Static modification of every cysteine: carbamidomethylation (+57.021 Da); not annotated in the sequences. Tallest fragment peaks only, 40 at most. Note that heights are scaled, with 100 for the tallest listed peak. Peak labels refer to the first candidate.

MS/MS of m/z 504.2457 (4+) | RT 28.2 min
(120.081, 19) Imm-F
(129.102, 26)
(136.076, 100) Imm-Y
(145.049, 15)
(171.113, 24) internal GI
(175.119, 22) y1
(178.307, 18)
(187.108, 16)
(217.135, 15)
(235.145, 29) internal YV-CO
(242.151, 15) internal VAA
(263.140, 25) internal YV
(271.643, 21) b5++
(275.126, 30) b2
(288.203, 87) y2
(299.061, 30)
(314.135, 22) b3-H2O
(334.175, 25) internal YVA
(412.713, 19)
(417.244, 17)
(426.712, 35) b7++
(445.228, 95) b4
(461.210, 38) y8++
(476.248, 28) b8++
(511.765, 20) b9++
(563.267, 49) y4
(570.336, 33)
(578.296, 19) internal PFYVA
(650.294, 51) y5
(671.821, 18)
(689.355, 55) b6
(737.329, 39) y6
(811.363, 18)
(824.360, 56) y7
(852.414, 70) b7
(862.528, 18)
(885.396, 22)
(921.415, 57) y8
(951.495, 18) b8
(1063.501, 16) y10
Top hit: HHGIPFYVAAPSSSCDLR
Match confidence: 99%
Other possibilities: n/a
Mods: only the fixed ones
Monoisotopic mass: 2012.9527 Da
Precursor mass error: +0.5 ppm
Share of listed intensity explained: 80%
Cleavages seen: 14 of 17
Organism: Homo sapiens

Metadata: Sample origin: Homo sapiens. Experimental condition: strain: HEK293T; material: cell lysate immunoprecipitate; genotype: Flag-DCLK1 overexpression; extract: co-immunoprecipitation. Proteins were digested with trypsin. MS/MS on Q Exactive Plus, fragmentation by HCD.